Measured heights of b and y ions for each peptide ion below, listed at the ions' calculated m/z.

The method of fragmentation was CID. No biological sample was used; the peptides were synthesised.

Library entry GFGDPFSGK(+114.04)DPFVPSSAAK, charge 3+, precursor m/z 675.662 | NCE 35
• 205.097(4) = b2
• 262.119(5) = b3
• 280.656(3) = y6 2+
• 330.190(3) = y7 2+
• 376.219(4) = y4
• 377.146(23) = b4
• 403.724(2) = y8 2+
• 452.250(54) = y9 2+
• 463.251(3) = y5
• 474.198(3) = b5
• 504.233(12) = b9 2+
• 509.764(6) = y10 2+
• 560.304(100) = y6
• 561.746(42) = b10 2+
• 610.273(9) = b11 2+
• 621.267(16) = b6
• 659.372(32) = y7
• 683.807(2) = b12 2+
• 702.859(11) = y13 2+
• 708.299(10) = b7
• 733.341(57) = b13 2+
• 765.320(4) = b8
• 776.394(8) = y14 2+
• 781.867(5) = b14 2+
• 806.441(12) = y8
• 825.383(92) = b15 2+
• 868.899(5) = b16 2+
• 882.434(12) = y16 2+
• 903.493(25) = y9
• 904.418(16) = b17 2+
• 910.944(34) = y17 2+
• 939.936(3) = b18 2+
• 1007.458(8) = b9
• 1018.520(7) = y10
• 1122.485(20) = b10
• 1465.675(1) = b13

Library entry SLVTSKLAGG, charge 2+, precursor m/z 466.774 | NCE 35
• 201.123(53) = b2
• 204.098(3) = y3
• 300.192(35) = b3
• 317.182(4) = y4
• 366.716(31) = y8 2+
• 401.239(16) = b4
• 423.258(3) = y9 2+
• 429.258(9) = b9 2+
• 445.277(13) = y5
• 488.271(4) = b5
• 532.309(26) = y6
• 616.366(2) = b6
• 633.357(97) = y7
• 729.451(8) = b7
• 732.425(100) = y8
• 800.488(23) = b8

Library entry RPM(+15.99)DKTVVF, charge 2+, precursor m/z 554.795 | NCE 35
• 166.086(5) = y1
• 254.161(11) = b2
• 265.155(23) = y2
• 322.663(3) = b5 2+
• 364.223(13) = y3
• 373.187(5) = b6 2+
• 401.197(13) = b3
• 422.721(31) = b7 2+
• 428.218(7) = y7 2+
• 465.271(2) = y4
• 472.255(100) = b8 2+
• 516.224(20) = b4
• 593.366(7) = y5
• 644.318(31) = b5
• 745.366(11) = b6
• 844.435(49) = b7
• 855.428(3) = y7
• 943.503(5) = b8

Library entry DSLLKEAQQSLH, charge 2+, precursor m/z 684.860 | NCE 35
• 269.161(3) = y2
• 316.150(10) = b3
• 342.177(2) = y6 2+
• 356.193(7) = y3
• 429.234(9) = b4
• 443.237(1) = b8 2+
• 470.746(11) = y8 2+
• 484.251(5) = y4
• 507.267(3) = b9 2+
• 527.288(24) = y9 2+
• 550.783(3) = b10 2+
• 557.329(4) = b5
• 583.830(12) = y10 2+
• 607.325(5) = b11 2+
• 612.310(12) = y5
• 627.346(100) = y11 2+
• 686.372(1) = b6
• 757.409(15) = b7
• 812.390(33) = y7
• 885.468(8) = b8
• 940.485(28) = y8
• 1013.526(5) = b9
• 1053.569(9) = y9
• 1100.558(5) = b10
• 1213.642(39) = b11
• 1253.685(2) = y11

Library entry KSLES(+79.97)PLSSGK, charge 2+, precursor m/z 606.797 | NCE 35
• 204.134(2) = y2
• 216.134(3) = b2
• 246.145(3) = y5 2+
• 291.166(9) = y3
• 294.671(3) = y6 2+
• 313.133(5) = b5 2+
• 329.218(5) = b3
• 361.660(2) = b6 2+
• 378.198(11) = y4
• 418.202(3) = b7 2+
• 442.692(12) = y8 2+
• 458.261(15) = b4
• 461.718(7) = b8 2+
• 491.282(8) = y5
• 499.234(7) = y9 2+
• 505.234(1) = b9 2+
• 533.744(3) = b10 2+
• 542.750(15) = y10 2+
• 588.335(100) = y6
• 625.259(2) = b5
• 722.312(1) = b6
• 755.333(9) = y7
• 835.396(9) = b7
• 884.376(2) = y8
• 922.428(2) = b8
• 997.460(8) = y9
• 1009.460(5) = b9
• 1066.482(9) = b10
• 1084.492(15) = y10

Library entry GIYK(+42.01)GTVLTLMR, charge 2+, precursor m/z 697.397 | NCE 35
• 306.159(11) = y2
• 334.176(11) = b3
• 366.725(12) = y6 2+
• 417.249(1) = y7 2+
• 419.243(16) = y3
• 445.760(5) = y8 2+
• 504.282(26) = b4
• 520.291(39) = y4
• 530.813(9) = y9 2+
• 544.821(1) = b10 2+
• 561.303(10) = b5
• 612.344(100) = y10 2+
• 633.375(48) = y5
• 662.351(7) = b6
• 668.886(12) = y11 2+
• 732.444(13) = y6
• 761.419(20) = b7
• 833.491(14) = y7
• 874.503(23) = b8
• 890.513(91) = y8
• 975.551(11) = b9
• 1060.618(18) = y9
• 1088.635(9) = b10
• 1219.676(8) = b11
• 1223.682(4) = y10

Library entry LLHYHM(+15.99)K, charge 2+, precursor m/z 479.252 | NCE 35
• 147.113(4) = y1
• 227.175(8) = b2
• 294.148(13) = y2
• 332.682(2) = b5 2+
• 364.234(26) = b3
• 366.168(100) = y5 2+
• 406.200(8) = b6 2+
• 422.710(20) = y6 2+
• 431.207(16) = y3
• 527.298(9) = b4
• 594.270(28) = y4
• 664.357(13) = b5
• 731.329(29) = y5
• 811.392(13) = b6
• 844.413(2) = y6

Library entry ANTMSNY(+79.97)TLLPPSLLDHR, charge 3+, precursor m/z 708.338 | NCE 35
• 270.648(2) = y4 2+
• 287.135(4) = b3
• 312.178(12) = y2
• 327.190(1) = y5 2+
• 370.706(2) = y6 2+
• 418.175(4) = b4
• 419.233(5) = y7 2+
• 427.205(4) = y3
• 467.759(100) = y8 2+
• 505.208(3) = b5
• 524.301(12) = y9 2+
• 540.289(4) = y4
• 580.843(2) = y10 2+
• 619.250(4) = b6
• 631.367(8) = y11 2+
• 653.373(5) = y5
• 740.405(5) = y6
• 752.882(7) = y12 2+
• 809.903(11) = y13 2+
• 837.458(12) = y7
• 853.419(72) = y14 2+
• 862.280(8) = b7
• 918.939(17) = y15 2+
• 934.510(35) = y8
• 963.328(4) = b8
• 969.463(24) = y16 2+
• 974.947(3) = b17 2+
• 1026.485(4) = y17 2+
• 1047.595(2) = y9
• 1076.412(6) = b9
• 1189.496(13) = b10
• 1261.726(1) = y11
• 1286.549(1) = b11

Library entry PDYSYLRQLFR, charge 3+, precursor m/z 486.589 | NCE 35
• 175.119(2) = y1
• 213.087(11) = b2
• 322.187(1) = y2
• 360.219(2) = y5 2+
• 376.150(3) = b3
• 416.761(6) = y6 2+
• 435.271(1) = y3
• 448.219(4) = b7 2+
• 463.182(2) = b4
• 498.293(10) = y7 2+
• 512.248(1) = b8 2+
• 541.809(35) = y8 2+
• 563.330(2) = y4
• 623.341(100) = y9 2+
• 680.854(89) = y10 2+

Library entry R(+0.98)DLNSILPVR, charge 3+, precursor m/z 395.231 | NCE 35
• 186.124(13) = y3 2+
• 242.666(23) = y4 2+
• 273.119(2) = b2
• 274.187(3) = y2
• 294.143(3) = b5 2+
• 299.208(7) = y5 2+
• 342.724(2) = y6 2+
• 350.685(32) = b6 2+
• 371.240(100) = y3
• 386.203(28) = b3
• 407.227(68) = b7 2+
• 484.324(50) = y4
• 500.246(4) = b4
• 587.278(18) = b5
• 700.362(42) = b6
• 813.446(4) = b7

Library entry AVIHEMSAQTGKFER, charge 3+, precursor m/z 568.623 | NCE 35
• 171.113(1) = b2
• 175.119(2) = y1
• 284.197(1) = b3
• 369.201(3) = y6 2+
• 421.256(7) = b4
• 433.230(2) = y7 2+
• 451.230(7) = y3
• 468.749(4) = y8 2+
• 484.237(1) = b9 2+
• 512.265(100) = y9 2+
• 534.761(2) = b10 2+
• 550.298(16) = b5
• 577.785(15) = y10 2+
• 579.325(2) = y4
• 636.346(9) = y5
• 642.306(42) = y11 2+
• 681.339(3) = b6
• 700.853(1) = b13 2+
• 710.836(66) = y12 2+
• 737.394(10) = y6
• 765.375(5) = b14 2+
• 767.378(43) = y13 2+
• 768.371(9) = b7
• 839.408(3) = b8
• 865.453(2) = y7
• 936.490(1) = y8
• 967.467(3) = b9
• 1023.522(2) = y9

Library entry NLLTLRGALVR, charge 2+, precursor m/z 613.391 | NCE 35
• 175.119(13) = y1
• 228.134(18) = b2
• 274.187(5) = y2
• 336.219(1) = y6 2+
• 341.218(21) = b3
• 356.229(1) = b6 2+
• 384.740(3) = b7 2+
• 387.271(8) = y3
• 392.761(7) = y7 2+
• 420.259(1) = b8 2+
• 442.266(8) = b4
• 443.285(7) = y8 2+
• 458.309(7) = y4
• 476.801(2) = b9 2+
• 499.827(21) = y9 2+
• 515.330(69) = y5
• 526.335(2) = b10 2+
• 555.350(2) = b5
• 556.369(15) = y10 2+
• 671.431(3) = y6
• 711.451(27) = b6
• 768.473(16) = b7
• 784.515(4) = y7
• 839.510(17) = b8
• 885.563(7) = y8
• 952.594(40) = b9
• 998.647(4) = y9
• 1051.662(100) = b10

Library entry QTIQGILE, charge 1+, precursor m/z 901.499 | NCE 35
• 261.145(2) = y2
• 343.198(6) = b3
• 431.250(6) = y4
• 471.256(17) = b4
• 528.278(12) = b5
• 559.309(61) = y5
• 641.362(100) = b6
• 672.393(30) = y6
• 754.446(83) = b7
• 773.440(2) = y7

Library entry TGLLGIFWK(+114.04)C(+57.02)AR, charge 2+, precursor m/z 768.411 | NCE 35
• 246.156(5) = y2
• 272.160(12) = b3
• 385.245(10) = b4
• 406.187(20) = y3
• 442.266(18) = b5
• 491.240(4) = y6 2+
• 547.782(7) = y7 2+
• 555.350(16) = b6
• 576.293(21) = y8 2+
• 632.835(84) = y9 2+
• 645.837(6) = b10 2+
• 648.325(54) = y4
• 681.355(6) = b11 2+
• 689.377(19) = y10 2+
• 702.419(26) = b7
• 717.887(14) = y11 2+
• 834.404(50) = y5
• 888.498(10) = b8
• 981.472(100) = y6
• 1094.556(19) = y7
• 1130.636(15) = b9
• 1151.578(51) = y8
• 1264.662(3) = y9
• 1290.666(6) = b10
• 1361.703(9) = b11
• 1434.767(2) = y11